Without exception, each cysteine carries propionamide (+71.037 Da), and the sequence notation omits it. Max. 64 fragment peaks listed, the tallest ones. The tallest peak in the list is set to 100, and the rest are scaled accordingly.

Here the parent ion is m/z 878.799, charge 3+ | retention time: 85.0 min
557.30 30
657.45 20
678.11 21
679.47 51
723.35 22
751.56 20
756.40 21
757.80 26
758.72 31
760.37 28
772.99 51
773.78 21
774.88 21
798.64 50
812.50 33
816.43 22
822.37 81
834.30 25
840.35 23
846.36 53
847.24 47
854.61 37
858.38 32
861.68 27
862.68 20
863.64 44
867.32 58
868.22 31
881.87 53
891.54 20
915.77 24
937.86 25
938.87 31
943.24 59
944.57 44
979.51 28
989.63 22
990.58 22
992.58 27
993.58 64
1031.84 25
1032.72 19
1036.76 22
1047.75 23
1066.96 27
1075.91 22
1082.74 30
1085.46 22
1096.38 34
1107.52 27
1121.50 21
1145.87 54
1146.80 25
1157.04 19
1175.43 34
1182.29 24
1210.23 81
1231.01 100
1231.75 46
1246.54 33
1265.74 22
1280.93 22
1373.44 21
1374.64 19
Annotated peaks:
ion	m/z
y6	657.45
y8 +YA	891.54
y9 +T	992.58
y16^2	846.36
b6	557.30
b15^2	757.80
b16^2 +Q	822.37
b19^2 +TYA	989.63
b21^2 +NV	1096.38
b22^2 +V	1145.87
b24^2 +AV	1231.01
First choice: VSDALAKEEKDSVAAQTYANVVAVR
ID confidence: 90%
Mods: none
Formula: C113H188N32O40
Theoretical neutral mass: 2633.3661 Da
Share of listed intensity explained: 22%
Backbone bonds with an ion: 9 of 24
Protein: Lipoprotein (CPZ25_017665, A0A4P9CBQ6)
Precursor neutral mass: 2633.375 Da
Stretches of unproven order: V1-A6, K7-E9, K10-A15, Y18-A19, N20-V21, A23-V24

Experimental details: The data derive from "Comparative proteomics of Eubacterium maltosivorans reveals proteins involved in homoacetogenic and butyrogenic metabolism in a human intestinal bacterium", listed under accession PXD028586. Species sampled: Eubacterium maltosivorans. Sample details: material: cells; time: late exponential phase. The digesting enzyme was trypsin. Note that the data were acquired on LTQ Orbitrap with CID fragmentation. The fragment scans are low resolution (about ±0.5 m/z).